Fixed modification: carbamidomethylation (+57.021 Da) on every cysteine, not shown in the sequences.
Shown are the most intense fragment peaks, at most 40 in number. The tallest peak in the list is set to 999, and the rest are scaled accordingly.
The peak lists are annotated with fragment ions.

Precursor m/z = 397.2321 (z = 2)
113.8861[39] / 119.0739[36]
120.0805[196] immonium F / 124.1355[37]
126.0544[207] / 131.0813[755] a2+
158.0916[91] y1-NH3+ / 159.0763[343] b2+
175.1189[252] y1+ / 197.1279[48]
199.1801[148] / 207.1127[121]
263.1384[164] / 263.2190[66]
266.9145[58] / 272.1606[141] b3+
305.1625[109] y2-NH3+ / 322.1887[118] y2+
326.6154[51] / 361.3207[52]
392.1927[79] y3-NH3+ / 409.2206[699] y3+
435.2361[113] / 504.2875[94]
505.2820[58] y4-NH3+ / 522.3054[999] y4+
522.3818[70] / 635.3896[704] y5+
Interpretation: SALLSFR
P(correct): 0.99
Modifications: none | Mass error: +0.3 ppm | Share of listed intensity explained: 78% | Backbone bonds with an ion: 5 of 6 | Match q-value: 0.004 | Observed mass: 792.450 Da | Residues whose order the peaks leave open: S1-A2

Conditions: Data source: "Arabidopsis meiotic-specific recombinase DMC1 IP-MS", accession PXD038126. The sample was taken from Arabidopsis thaliana. Sample details: treatment: anti-FLAG immunoprecipitation. Proteolytic enzyme: trypsin. Fragmentation was carried out by HCD, with Orbitrap Fusion Lumos as the instrument.